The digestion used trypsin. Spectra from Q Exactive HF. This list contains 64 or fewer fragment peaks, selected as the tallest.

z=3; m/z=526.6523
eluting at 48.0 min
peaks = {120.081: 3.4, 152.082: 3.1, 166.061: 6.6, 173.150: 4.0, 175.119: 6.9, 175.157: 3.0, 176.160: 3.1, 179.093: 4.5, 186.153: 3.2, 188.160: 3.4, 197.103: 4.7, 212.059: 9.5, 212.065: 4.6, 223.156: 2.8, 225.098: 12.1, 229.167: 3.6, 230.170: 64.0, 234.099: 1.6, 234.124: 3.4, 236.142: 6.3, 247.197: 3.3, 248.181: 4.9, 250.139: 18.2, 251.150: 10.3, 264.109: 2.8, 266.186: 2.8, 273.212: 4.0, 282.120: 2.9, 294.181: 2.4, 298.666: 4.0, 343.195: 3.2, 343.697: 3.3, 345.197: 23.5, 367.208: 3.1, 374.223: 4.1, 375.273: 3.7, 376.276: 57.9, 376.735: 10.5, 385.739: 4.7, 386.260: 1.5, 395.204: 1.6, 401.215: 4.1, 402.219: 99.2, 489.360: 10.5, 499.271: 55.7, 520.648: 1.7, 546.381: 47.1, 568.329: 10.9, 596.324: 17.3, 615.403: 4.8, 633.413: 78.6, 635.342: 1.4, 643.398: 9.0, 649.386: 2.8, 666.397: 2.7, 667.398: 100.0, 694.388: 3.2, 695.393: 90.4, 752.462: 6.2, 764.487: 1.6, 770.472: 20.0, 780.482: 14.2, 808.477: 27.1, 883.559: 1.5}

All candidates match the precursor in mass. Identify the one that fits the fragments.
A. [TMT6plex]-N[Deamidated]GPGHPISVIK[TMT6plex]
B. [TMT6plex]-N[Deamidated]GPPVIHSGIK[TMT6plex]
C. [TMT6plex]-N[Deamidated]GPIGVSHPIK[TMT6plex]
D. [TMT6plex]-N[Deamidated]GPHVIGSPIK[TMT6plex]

The peptide is [TMT6plex]-N[Deamidated]GPPVIHSGIK[TMT6plex] (B).

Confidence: 99%
Peak annotations: y1 376.276, y2 489.360, y3 546.381, y4 633.413, y5 770.472, y5²⁺ 385.739, y6 883.559, b1 345.197, b2 402.219, b3 499.271, b4 596.324, b5 695.393, b6 808.477, y4-H2O 615.403, y5-H2O 752.462, y5-H2O²⁺ 376.735, a2 374.223, a4 568.329, a5 667.398, a6 780.482, precursor-H2O³⁺ 520.648, int HS-CO 197.103, int IH-CO 223.156, int HS 225.098, int IH 251.150, int HSG-H2O 264.109, int HSG 282.120, int PPV 294.181, int IHSG 395.204, cleaved tag 230.170